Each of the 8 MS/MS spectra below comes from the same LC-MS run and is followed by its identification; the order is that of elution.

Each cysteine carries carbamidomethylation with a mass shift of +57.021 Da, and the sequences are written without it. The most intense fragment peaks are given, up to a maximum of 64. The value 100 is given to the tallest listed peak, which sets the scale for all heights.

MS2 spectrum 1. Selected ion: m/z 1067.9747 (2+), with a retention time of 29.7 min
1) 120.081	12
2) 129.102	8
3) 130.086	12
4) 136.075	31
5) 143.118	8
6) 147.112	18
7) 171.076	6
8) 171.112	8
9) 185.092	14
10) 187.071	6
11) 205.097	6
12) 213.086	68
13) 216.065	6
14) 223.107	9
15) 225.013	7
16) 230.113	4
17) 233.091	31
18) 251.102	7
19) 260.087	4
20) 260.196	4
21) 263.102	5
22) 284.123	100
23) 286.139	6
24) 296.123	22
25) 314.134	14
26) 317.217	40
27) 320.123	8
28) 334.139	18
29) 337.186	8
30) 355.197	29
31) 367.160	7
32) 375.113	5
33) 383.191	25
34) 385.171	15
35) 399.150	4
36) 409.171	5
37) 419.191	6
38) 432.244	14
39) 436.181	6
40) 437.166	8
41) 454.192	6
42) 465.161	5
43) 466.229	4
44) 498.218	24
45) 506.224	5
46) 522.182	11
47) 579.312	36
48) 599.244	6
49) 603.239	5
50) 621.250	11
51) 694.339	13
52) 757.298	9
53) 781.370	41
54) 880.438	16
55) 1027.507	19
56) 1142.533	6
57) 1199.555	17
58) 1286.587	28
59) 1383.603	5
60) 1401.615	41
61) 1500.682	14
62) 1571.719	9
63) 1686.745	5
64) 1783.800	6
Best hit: YSTPDAVDSGDFVSDFDGIK, 99%
Backbone bonds with an ion: 18 of 19
Source protein: Hemerythrin-like domain-containing protein (KsCSTR_33310, Q1Q4G9)
Fragment matches: 147.112 -> y1, 260.196 -> y2, 317.217 -> y3, 432.244 -> y4, 579.312 -> y5, 694.339 -> y6, 781.370 -> y7, 880.438 -> y8, 1027.507 -> y9, 1142.533 -> y10, 1199.555 -> y11, 1286.587 -> y12, 1401.615 -> y13, 1500.682 -> y14, 1571.719 -> y15, 1686.745 -> y16, 1783.800 -> y17, 251.102 -> b2, 129.102 -> y1-H2O, 130.086 -> y1-NH3, 1383.603 -> y13-H2O, 233.091 -> b2-H2O, 334.139 -> b3-H2O, 223.107 -> a2, 143.118 -> internal AV-CO, 171.112 -> internal AV, 185.092 -> internal PD-CO, 187.071 -> internal DA, 213.086 -> internal PD, 260.087 -> internal DSG, 263.102 -> internal DF, 284.123 -> internal PDA, 286.139 -> internal STP, 296.123 -> internal TPD-H2O, 314.134 -> internal TPD, 320.123 -> internal GDF, 375.113 -> internal DSGD, 383.191 -> internal PDAV, 385.171 -> internal TPDA, 419.191 -> internal GDFV, 465.161 -> internal SDFD, 498.218 -> internal PDAVD, 120.081 -> immonium F, 136.075 -> immonium Y

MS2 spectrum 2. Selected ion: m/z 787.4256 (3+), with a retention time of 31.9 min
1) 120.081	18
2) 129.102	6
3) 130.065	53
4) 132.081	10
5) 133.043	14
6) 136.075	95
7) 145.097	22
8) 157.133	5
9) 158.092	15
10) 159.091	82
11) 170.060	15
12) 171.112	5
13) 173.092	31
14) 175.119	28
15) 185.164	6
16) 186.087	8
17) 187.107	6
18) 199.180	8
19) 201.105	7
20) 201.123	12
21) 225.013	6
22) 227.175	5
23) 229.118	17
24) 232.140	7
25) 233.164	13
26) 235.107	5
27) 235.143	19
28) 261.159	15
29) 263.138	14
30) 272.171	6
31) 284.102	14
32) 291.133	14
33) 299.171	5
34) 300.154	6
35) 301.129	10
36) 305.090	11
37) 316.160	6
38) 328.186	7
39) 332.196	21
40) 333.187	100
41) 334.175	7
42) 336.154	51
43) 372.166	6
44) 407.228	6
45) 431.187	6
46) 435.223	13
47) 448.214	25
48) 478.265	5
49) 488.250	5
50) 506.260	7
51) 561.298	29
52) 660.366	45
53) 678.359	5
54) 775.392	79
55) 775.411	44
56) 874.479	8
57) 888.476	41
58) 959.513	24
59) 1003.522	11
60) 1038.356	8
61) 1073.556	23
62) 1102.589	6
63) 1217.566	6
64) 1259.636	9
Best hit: IFALAGSVNNTGLVEVPMGTTLR, 90%
Backbone bonds with an ion: 9 of 22
Fragment matches: 175.119 -> y1, 678.359 -> y6, 775.411 -> y7, 874.479 -> y8, 1003.522 -> y9, 1102.589 -> y10, 261.159 -> b2, 332.196 -> b3, 660.366 -> b7, 158.092 -> y1-NH3, 233.164 -> a2, 120.081 -> immonium F
Probably co-isolated: TAYVACSGCMWNAIDVIDTGR/3 at m/z 787.35, with 173.092 -> b2, 232.140 -> y2, 333.187 -> y3, 336.154 -> b3, 435.223 -> b4, 448.214 -> y4, 506.260 -> b5, 561.298 -> y5, 775.392 -> y7, 888.476 -> y8, 959.513 -> y9, 1073.556 -> y10, 1259.636 -> y11

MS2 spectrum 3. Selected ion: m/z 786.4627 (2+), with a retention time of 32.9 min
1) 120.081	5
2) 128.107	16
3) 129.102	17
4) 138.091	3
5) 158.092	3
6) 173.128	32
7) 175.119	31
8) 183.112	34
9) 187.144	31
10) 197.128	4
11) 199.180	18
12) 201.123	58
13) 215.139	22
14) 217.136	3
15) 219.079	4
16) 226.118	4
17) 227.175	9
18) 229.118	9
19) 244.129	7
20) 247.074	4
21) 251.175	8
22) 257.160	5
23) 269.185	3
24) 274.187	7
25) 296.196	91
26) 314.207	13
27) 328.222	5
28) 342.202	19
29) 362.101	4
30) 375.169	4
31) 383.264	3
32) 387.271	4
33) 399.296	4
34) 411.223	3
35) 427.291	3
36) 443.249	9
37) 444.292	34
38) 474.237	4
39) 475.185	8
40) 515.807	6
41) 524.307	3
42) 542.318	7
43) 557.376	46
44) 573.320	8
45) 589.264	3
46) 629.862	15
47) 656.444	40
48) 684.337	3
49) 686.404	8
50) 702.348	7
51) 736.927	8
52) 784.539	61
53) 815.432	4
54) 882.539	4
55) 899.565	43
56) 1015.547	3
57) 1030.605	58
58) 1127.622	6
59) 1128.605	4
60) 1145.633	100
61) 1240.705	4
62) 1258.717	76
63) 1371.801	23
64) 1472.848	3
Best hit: VTILDMDKVLGLVR, 99%
Backbone bonds with an ion: 13 of 13
Fragment matches: 175.119 -> y1, 274.187 -> y2, 387.271 -> y3, 444.292 -> y4, 557.376 -> y5, 656.444 -> y6, 784.539 -> y7, 899.565 -> y8, 1030.605 -> y9, 515.807 -> y9²⁺, 1145.633 -> y10, 573.320 -> y10²⁺, 1258.717 -> y11, 629.862 -> y11²⁺, 1371.801 -> y12, 686.404 -> y12²⁺, 1472.848 -> y13, 736.927 -> y13²⁺, 201.123 -> b2, 314.207 -> b3, 427.291 -> b4, 542.318 -> b5, 1015.547 -> b9, 158.092 -> y1-NH3, 257.160 -> y2-NH3, 882.539 -> y8-NH3, 1127.622 -> y10-H2O, 1128.605 -> y10-NH3, 1240.705 -> y11-H2O, 183.112 -> b2-H2O, 296.196 -> b3-H2O, 524.307 -> b5-H2O, 173.128 -> a2, 399.296 -> a4, 187.144 -> internal TI-CO, 197.128 -> internal TI-H2O, 199.180 -> internal IL-CO, 215.139 -> internal TI, 219.079 -> internal DM-CO, 227.175 -> internal IL, 229.118 -> internal LD, 244.129 -> internal DK, 247.074 -> internal DM, 328.222 -> internal TIL, 342.202 -> internal ILD, 362.101 -> internal DMD, 375.169 -> internal MDK, 383.264 -> internal VLGL, 443.249 -> internal TILD, 474.237 -> internal MDKV, 475.185 -> internal LDMD

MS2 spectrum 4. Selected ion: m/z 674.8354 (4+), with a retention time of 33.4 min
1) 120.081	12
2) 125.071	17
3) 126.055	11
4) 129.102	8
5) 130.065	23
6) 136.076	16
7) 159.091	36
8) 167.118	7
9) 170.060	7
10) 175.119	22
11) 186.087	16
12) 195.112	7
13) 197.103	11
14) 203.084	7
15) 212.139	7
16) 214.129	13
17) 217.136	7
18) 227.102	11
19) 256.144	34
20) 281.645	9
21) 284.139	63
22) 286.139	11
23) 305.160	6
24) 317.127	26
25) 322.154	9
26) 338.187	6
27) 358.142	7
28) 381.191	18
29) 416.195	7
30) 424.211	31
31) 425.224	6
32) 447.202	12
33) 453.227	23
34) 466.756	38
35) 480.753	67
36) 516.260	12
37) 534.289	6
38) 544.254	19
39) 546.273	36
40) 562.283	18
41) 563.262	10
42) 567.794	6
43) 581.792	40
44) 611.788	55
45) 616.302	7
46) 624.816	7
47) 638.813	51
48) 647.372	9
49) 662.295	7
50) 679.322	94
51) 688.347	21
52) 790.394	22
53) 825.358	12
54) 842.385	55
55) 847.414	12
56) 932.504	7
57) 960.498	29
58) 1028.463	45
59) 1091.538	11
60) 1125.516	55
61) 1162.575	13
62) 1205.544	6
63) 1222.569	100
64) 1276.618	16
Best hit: GRPNHIDGLMANVVPPWYPEMFR, 99%
Backbone bonds with an ion: 18 of 22
Source protein: Putative hydroxylamine oxidoreductase hao (hao, Q1Q5N7)
Fragment matches: 175.119 -> y1, 453.227 -> y3, 679.322 -> y5, 842.385 -> y6, 1028.463 -> y7, 1125.516 -> y8, 563.262 -> y8²⁺, 1222.569 -> y9, 611.788 -> y9²⁺, 214.129 -> b2, 425.224 -> b4, 562.283 -> b5, 281.645 -> b5²⁺, 338.187 -> b6²⁺, 790.394 -> b7, 847.414 -> b8, 424.211 -> b8²⁺, 960.498 -> b9, 480.753 -> b9²⁺, 1091.538 -> b10, 546.273 -> b10²⁺, 1162.575 -> b11, 581.792 -> b11²⁺, 1276.618 -> b12, 638.813 -> b12²⁺, 688.347 -> b13²⁺, 305.160 -> y2-NH3, 662.295 -> y5-NH3, 825.358 -> y6-NH3, 1205.544 -> y9-NH3, 197.103 -> b2-NH3, 534.289 -> a5, 932.504 -> a9, 167.118 -> internal PP-CO, 186.087 -> internal AN, 195.112 -> internal PP, 203.084 -> internal MA, 227.102 -> internal PE, 256.144 -> internal PW-CO, 284.139 -> internal PW, 286.139 -> internal IDG, 317.127 -> internal MAN, 358.142 -> internal PEM, 381.191 -> internal PPW, 416.195 -> internal MANV, 447.202 -> internal PWY, 544.254 -> internal PPWY, 120.081 -> immonium F, 136.076 -> immonium Y, 159.091 -> immonium W

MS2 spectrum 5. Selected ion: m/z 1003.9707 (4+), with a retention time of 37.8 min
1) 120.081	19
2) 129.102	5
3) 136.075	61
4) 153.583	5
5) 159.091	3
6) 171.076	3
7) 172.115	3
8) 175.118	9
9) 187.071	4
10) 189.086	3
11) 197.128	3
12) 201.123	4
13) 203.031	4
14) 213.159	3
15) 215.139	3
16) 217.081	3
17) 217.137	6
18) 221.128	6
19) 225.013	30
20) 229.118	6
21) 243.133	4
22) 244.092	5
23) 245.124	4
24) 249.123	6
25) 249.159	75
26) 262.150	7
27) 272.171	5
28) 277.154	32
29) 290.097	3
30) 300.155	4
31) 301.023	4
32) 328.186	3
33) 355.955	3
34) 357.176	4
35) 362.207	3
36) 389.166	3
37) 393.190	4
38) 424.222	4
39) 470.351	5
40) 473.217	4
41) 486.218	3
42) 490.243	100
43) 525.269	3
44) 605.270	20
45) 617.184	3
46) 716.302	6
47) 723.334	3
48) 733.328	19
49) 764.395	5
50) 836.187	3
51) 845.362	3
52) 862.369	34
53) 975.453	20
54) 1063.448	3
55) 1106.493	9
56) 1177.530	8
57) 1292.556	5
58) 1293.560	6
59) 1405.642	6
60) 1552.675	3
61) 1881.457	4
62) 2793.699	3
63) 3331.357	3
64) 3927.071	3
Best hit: YLFTSESVSMGHPDKIADQISDSVLDAMLEQDPMSR, 90%
Backbone bonds with an ion: 15 of 35
Fragment matches: 175.118 -> y1, 262.150 -> y2, 393.190 -> y3, 490.243 -> y4, 605.270 -> y5, 733.328 -> y6, 862.369 -> y7, 975.453 -> y8, 1106.493 -> y9, 1177.530 -> y10, 1292.556 -> y11, 1405.642 -> y12, 277.154 -> b2, 424.222 -> b3, 525.269 -> b4, 245.124 -> y2-NH3, 473.217 -> y4-NH3, 716.302 -> y6-NH3, 723.334 -> b6-H2O, 249.159 -> a2, 171.076 -> internal TS-H2O, 187.071 -> internal AD, 189.086 -> internal TS, 201.123 -> internal IS, 213.159 -> internal VL, 215.139 -> internal LE-CO, 217.081 -> internal SE, 221.128 -> internal FT-CO, 229.118 -> internal LD, 243.133 -> internal LE, 244.092 -> internal DQ, 249.123 -> internal FT, 290.097 -> internal SDS, 300.155 -> internal IAD, 328.186 -> internal VLD, 357.176 -> internal DQI, 362.207 -> internal LFT, 389.166 -> internal SDSV, 486.218 -> internal LEQD, 120.081 -> immonium F, 136.075 -> immonium Y, 1293.560 -> y11 M+1

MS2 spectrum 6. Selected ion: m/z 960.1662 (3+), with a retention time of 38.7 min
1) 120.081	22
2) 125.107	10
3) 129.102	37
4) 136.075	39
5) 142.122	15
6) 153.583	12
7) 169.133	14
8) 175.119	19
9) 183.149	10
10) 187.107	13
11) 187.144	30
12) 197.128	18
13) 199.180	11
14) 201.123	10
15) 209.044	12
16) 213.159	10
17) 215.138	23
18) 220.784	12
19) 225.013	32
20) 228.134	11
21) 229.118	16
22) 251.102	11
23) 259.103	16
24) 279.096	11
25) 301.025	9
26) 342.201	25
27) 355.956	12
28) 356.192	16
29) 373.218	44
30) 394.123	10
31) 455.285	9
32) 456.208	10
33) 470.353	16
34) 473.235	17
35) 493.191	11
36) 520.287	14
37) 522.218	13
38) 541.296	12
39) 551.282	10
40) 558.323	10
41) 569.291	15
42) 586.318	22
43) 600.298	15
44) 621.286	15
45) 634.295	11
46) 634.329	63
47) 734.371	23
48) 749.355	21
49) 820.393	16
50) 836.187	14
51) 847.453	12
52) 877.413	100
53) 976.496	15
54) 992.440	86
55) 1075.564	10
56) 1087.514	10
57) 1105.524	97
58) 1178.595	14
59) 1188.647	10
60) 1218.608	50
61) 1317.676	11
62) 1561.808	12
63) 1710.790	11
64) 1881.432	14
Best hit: LTSGNILDIIKDYDVILDGADNFPTR, 99%
Backbone bonds with an ion: 16 of 25
Source protein: Molybdopterin-synthase adenylyltransferase (moeB, Q1PV71)
Fragment matches: 175.119 -> y1, 373.218 -> y3, 520.287 -> y4, 634.329 -> y5, 749.355 -> y6, 820.393 -> y7, 877.413 -> y8, 992.440 -> y9, 1105.524 -> y10, 1218.608 -> y11, 1317.676 -> y12, 1710.790 -> y15, 976.496 -> y17²⁺, 215.138 -> b2, 473.235 -> b5, 586.318 -> b6, 1561.808 -> b14, 356.192 -> y3-NH3, 1087.514 -> y10-H2O, 197.128 -> b2-H2O, 456.208 -> b5-NH3, 569.291 -> b6-NH3, 187.144 -> a2, 558.323 -> a6, 201.123 -> internal LD-CO, 213.159 -> internal VI, 228.134 -> internal NI, 229.118 -> internal LD, 251.102 -> internal DY-CO, 259.103 -> internal SGN, 279.096 -> internal DY, 342.201 -> internal ILD, 394.123 -> internal DYD, 455.285 -> internal ILDI, 493.191 -> internal DYDV, 522.218 -> internal KDYD, 120.081 -> immonium F, 136.075 -> immonium Y

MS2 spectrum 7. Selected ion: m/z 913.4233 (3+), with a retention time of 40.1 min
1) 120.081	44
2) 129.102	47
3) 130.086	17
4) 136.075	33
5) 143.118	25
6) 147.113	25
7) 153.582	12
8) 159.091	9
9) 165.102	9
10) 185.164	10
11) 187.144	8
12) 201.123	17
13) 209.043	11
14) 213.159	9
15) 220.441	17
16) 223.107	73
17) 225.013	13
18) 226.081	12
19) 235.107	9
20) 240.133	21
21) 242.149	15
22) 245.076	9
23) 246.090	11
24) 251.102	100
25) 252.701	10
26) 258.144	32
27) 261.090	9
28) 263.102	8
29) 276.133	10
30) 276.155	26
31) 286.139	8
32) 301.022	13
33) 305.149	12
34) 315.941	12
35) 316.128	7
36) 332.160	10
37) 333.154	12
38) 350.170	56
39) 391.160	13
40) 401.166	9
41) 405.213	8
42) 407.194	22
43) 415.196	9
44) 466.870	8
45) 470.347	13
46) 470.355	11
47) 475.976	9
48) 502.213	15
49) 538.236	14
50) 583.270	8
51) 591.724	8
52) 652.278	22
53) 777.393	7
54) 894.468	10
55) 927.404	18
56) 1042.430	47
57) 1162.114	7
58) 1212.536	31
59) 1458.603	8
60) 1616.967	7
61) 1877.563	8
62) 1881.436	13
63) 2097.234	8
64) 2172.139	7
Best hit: SYVLQGFVTGVEDMGIDFQNMMEK, 99%
Backbone bonds with an ion: 12 of 23
Source protein: ATP-dependent protease ATPase subunit HslU (hslU, Q1PX11)
Fragment matches: 147.113 -> y1, 276.155 -> y2, 407.194 -> y3, 538.236 -> y4, 652.278 -> y5, 927.404 -> y7, 1042.430 -> y8, 1212.536 -> y10, 1458.603 -> y12, 251.102 -> b2, 350.170 -> b3, 894.468 -> b8, 129.102 -> y1-H2O, 130.086 -> y1-NH3, 258.144 -> y2-H2O, 332.160 -> b3-H2O, 777.393 -> b7-H2O, 223.107 -> a2, 185.164 -> internal VL-CO, 201.123 -> internal VT, 213.159 -> internal VL, 235.107 -> internal DF-CO, 242.149 -> internal LQ, 245.076 -> internal ED, 246.090 -> internal NM, 261.090 -> internal ME, 263.102 -> internal DF, 276.133 -> internal FQ, 286.139 -> internal GVE, 333.154 -> internal QGF, 391.160 -> internal DFQ, 401.166 -> internal GVED, 405.213 -> internal GFVT, 120.081 -> immonium F, 136.075 -> immonium Y

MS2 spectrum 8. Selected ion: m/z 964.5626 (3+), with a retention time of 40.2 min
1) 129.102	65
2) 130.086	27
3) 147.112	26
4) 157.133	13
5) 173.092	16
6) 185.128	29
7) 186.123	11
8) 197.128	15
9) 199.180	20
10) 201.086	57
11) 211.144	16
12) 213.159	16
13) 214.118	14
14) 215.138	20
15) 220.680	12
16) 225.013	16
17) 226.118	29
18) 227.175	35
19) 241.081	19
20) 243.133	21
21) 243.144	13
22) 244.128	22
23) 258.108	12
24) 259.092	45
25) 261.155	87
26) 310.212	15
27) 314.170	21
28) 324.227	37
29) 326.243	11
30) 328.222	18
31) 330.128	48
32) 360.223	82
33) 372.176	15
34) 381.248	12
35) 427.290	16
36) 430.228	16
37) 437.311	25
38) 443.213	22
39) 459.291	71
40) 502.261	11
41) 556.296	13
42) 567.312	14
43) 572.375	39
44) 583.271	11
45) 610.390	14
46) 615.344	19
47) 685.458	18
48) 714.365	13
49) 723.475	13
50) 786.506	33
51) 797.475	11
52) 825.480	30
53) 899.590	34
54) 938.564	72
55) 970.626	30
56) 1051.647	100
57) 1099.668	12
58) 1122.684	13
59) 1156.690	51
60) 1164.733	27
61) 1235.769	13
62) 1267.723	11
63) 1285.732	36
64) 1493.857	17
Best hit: ISQTGKPLLIIAEEIEGEALTLLVVNK, 99%
Backbone bonds with an ion: 20 of 26
Fragment matches: 147.112 -> y1, 261.155 -> y2, 360.223 -> y3, 459.291 -> y4, 572.375 -> y5, 685.458 -> y6, 786.506 -> y7, 899.590 -> y8, 970.626 -> y9, 1099.668 -> y10, 1156.690 -> y11, 1285.732 -> y12, 430.228 -> b4, 615.344 -> b6, 825.480 -> b8, 938.564 -> b9, 1051.647 -> b10, 1164.733 -> b11, 1235.769 -> b12, 1493.857 -> b14, 129.102 -> y1-H2O, 130.086 -> y1-NH3, 243.144 -> y2-H2O, 244.128 -> y2-NH3, 1267.723 -> y12-H2O, 157.133 -> internal IA-CO, 173.092 -> internal AE-CO, 185.128 -> internal IA, 186.123 -> internal GK, 197.128 -> internal LT-H2O, 199.180 -> internal LL-CO, 201.086 -> internal AE, 211.144 -> internal PL, 213.159 -> internal LV, 214.118 -> internal VN, 215.138 -> internal LT, 227.175 -> internal LL, 241.081 -> internal EE-H2O, 243.133 -> internal EI, 258.108 -> internal GEA, 259.092 -> internal EE, 310.212 -> internal LTL-H2O, 314.170 -> internal IAE, 324.227 -> internal PLL, 326.243 -> internal LLV, 328.222 -> internal LTL, 330.128 -> internal AEE, 372.176 -> internal EEI, 427.290 -> internal TLLV, 437.311 -> internal PLLI, 443.213 -> internal IAEE

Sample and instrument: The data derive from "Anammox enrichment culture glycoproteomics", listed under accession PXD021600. Species listed for the study: Candidatus Kuenenia stuttgartensis and Candidatus Brocadia sapporoensis. Experimental condition: material: enrichment culture biomass. Proteolysis was carried out with trypsin. MS2 spectra: HCD, acquired on Q Exactive.